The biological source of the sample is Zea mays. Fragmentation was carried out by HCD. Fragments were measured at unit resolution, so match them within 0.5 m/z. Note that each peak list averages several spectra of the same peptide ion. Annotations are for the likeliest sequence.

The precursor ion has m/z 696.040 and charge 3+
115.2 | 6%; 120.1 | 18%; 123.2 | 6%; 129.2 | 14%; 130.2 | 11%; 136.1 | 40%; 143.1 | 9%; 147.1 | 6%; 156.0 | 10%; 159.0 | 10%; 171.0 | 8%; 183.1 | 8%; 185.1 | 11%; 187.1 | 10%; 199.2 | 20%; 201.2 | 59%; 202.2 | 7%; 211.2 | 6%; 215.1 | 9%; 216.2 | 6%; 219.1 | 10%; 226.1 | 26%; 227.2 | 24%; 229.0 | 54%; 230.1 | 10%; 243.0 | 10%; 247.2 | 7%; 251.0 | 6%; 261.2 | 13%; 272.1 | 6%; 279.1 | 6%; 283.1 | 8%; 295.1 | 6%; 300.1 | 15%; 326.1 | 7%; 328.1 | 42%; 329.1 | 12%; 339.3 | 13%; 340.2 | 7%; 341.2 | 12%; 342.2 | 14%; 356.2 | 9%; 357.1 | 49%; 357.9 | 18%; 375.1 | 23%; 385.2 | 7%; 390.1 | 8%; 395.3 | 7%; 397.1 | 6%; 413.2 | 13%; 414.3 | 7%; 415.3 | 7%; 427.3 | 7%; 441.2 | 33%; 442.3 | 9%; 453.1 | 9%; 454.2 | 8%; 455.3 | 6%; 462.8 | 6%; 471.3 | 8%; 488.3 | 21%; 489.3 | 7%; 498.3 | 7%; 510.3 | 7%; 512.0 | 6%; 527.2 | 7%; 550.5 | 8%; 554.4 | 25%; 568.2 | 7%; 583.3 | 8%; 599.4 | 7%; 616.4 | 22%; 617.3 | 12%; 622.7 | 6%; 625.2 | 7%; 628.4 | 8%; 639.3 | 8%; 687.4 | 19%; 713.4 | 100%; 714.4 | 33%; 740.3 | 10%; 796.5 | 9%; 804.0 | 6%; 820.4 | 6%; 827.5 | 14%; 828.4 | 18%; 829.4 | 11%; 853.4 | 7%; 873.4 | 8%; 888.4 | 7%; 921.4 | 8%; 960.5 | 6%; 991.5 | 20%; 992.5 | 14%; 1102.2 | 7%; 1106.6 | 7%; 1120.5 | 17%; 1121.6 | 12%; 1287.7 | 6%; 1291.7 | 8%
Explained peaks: {"136.1": "Y immonium", "147.1": "y1", "201.2": "a2", "229.0": "b2", "261.2": "y2", "300.1": "a3", "328.1": "b3", "357.1": "y3-H2O or y6++", "375.1": "y3", "441.2": "b4", "442.3": "b4 iso1", "471.3": "y4-NH3", "488.3": "y4", "489.3": "y4 iso1", "554.4": "b5", "616.4": "y5", "687.4": "b12++", "713.4": "y6", "714.4": "y6 iso1", "796.5": "b7", "828.4": "y7", "829.4": "y7 iso1", "853.4": "b8", "991.5": "y8", "992.5": "y8 iso1", "1120.5": "y9", "1121.6": "y9 iso1"}
Leading candidate: DLVLLIEGIEYDPQINNK, 0.99
Modified residues: none
Calculated monoisotopic mass: 2085.0994 Da
Order not shown by the fragments: D1-L2, I6-E7